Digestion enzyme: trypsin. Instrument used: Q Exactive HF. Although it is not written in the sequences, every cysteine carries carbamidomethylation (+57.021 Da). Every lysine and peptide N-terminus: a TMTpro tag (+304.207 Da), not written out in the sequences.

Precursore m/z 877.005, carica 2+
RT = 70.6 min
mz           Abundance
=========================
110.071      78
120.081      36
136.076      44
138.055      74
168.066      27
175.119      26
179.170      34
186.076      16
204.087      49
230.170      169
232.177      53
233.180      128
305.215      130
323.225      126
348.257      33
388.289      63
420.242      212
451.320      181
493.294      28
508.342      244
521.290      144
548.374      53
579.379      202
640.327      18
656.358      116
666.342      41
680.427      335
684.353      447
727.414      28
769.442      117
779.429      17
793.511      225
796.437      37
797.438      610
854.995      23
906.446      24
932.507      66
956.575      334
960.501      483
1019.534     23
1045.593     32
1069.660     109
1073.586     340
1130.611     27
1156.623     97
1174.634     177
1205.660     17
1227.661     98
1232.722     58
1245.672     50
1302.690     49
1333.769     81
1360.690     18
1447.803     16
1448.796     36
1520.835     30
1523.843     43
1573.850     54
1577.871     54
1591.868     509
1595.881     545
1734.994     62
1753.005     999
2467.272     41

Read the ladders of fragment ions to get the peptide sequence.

Precursor at m/z 877.005 and 2+, hence neutral mass 1751.995 Da.

y ladder (C-terminus first), start = water + proton (19.018):
y1 451.320: +432.302 = K(+304.21)
y2 508.342: +57.022 = G
y3 579.379: +71.037 = A
y4 680.427: +101.048 = T
y5 793.511: +113.084 = L/I
y6 956.575: +163.064 = Y
y7 1069.660: +113.085 = L/I
y8 1232.722: +163.062 = Y
y9 1333.769: +101.047 = T
Subtracting the last y ion from MH+: 419.23 = D with the terminal +304.21

b-ion series, N-terminus onward, starting at 1.007 (a proton):
b1 420.242: +419.235 = D with the terminal +304.21
b2 521.290: +101.048 = T
b3 684.353: +163.063 = Y
b4 797.438: +113.085 = L/I
b5 960.501: +163.063 = Y
b6 1073.586: +113.085 = L/I
b7 1174.634: +101.048 = T
b8 1245.672: +71.038 = A
b9 1302.690: +57.018 = G
Subtracting water and the last b ion from MH+: 432.30 = K(+304.21)

It matches DTYIYLTAGK, which is 1751.995 Da by calculation. Note that the steps do not separate L from I.

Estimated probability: 0.99
Peaks accounted for:
* 451.320 = y(1)
* 508.342 = y(2)
* 579.379 = y(3)
* 680.427 = y(4)
* 793.511 = y(5)
* 956.575 = y(6)
* 1069.660 = y(7)
* 1232.722 = y(8)
* 1333.769 = y(9)
* 420.242 = b(1)
* 521.290 = b(2)
* 684.353 = b(3)
* 797.438 = b(4)
* 960.501 = b(5)
* 1073.586 = b(6)
* 1174.634 = b(7)
* 1245.672 = b(8)
* 1302.690 = b(9)
* 666.342 = b(3)-H2O
* 779.429 = b(4)-H2O
* 1156.623 = b(7)-H2O
* 1227.661 = b(8)-H2O
* 493.294 = a(2)
* 656.358 = a(3)
* 769.442 = a(4)
* 932.507 = a(5)
* 1045.593 = a(6)
* 1753.005 = p
* 136.076 = imm(Y)
* 305.215 = cleaved tag